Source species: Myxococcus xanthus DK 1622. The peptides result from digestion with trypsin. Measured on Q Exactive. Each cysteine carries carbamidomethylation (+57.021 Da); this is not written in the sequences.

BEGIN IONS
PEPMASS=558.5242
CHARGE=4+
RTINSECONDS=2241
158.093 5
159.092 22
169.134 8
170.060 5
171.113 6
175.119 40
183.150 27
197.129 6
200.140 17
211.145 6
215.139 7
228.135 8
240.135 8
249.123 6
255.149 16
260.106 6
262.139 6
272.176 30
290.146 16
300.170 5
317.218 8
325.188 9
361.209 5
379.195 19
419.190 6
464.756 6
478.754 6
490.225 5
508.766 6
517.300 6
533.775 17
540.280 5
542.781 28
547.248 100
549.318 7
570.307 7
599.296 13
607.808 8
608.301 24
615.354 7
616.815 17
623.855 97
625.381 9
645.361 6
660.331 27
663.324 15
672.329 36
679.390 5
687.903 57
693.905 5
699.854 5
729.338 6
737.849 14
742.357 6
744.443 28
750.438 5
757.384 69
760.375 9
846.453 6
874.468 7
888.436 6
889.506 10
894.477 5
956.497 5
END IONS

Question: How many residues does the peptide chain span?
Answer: 19 residues long.

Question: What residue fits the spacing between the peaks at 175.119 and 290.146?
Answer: A gap of 115.027 fits aspartate (D), residue mass 115.027.

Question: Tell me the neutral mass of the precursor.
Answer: Result 2230.068 Da; calc: (m/z − 1.00728) × 4.

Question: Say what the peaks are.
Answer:
ion	m/z
y1-NH3	158.093
internal PV-CO	169.134
internal IG	171.113
y1	175.119
internal PI-CO	183.150
internal PV	197.129
internal VQ-CO	200.140
internal PI	211.145
internal VQ	228.135
b2-H2O	240.135
internal QM	260.106
y2	290.146
internal PVQ	325.188
y7^2	379.195
y3	419.190
b8^2	478.754
y4	490.225
b9-H2O^2	533.775
b9^2	542.781
y5	547.248
b10-H2O^2	599.296
b10^2	608.301
y6	660.331
b11-H2O^2	663.324
b11^2	672.329
b12-NH3^2	729.338
b12^2	737.849
b6-H2O	742.357
y7	757.384
b6	760.375
b8	956.497

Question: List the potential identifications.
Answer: EKLN(deam)HHPVQMQMPIGAEDR (95%)

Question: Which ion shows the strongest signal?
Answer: Ion y5 is the peak at m/z 547.248: the last 5 residues (GAEDR), charge 1+.

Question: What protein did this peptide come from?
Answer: Elongation factor G 1 (fusA1, Q1D9P5), residues 156 to 174.